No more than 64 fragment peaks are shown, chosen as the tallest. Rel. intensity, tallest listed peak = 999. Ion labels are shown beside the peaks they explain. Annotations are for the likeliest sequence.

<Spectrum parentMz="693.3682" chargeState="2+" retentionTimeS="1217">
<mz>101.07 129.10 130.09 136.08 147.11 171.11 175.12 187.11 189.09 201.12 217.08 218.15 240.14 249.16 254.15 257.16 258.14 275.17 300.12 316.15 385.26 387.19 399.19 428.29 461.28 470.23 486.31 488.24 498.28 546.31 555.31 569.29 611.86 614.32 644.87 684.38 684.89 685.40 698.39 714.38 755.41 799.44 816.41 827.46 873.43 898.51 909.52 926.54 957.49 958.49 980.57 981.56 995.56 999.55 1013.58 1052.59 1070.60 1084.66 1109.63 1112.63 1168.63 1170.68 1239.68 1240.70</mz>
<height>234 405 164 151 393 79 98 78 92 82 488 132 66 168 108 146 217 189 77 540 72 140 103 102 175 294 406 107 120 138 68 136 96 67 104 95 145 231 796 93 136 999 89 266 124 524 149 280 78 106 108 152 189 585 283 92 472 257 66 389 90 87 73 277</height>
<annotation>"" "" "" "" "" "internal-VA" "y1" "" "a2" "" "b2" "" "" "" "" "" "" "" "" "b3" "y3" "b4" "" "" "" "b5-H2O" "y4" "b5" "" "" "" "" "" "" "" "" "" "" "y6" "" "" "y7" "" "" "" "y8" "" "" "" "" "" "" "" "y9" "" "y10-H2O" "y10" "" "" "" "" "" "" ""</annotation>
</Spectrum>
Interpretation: TDVATVTPDTPLR (90%)
Formula: C59H100N16O22 | Precursor mass error: +1.5 ppm | Intensity explained: 44% | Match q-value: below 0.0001 | From protein: CBS domain-containing protein (C3Y92_00650, A0A4P6HH76) | Position in protein: 72-84 | Neutral mass: 1384.722 Da | Stretches of unproven order: T1-D2, P8-D9, P11-L12
Probable second peptide in the scan: LSDRELIVSVQK (2+), giving y1 147.11, b2 201.12, y2 275.17, y4 461.28, b6 714.38, b8 926.54, b9 1013.58, b10 1112.63, b11 1240.70

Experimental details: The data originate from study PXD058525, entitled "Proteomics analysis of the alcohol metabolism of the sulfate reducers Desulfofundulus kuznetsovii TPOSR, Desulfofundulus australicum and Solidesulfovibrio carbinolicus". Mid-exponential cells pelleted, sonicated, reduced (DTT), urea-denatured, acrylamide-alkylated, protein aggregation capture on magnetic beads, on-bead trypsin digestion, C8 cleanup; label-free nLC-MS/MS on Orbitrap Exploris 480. Protease: trypsin. Instrument used: Orbitrap Exploris 480. Fragmentation used: HCD.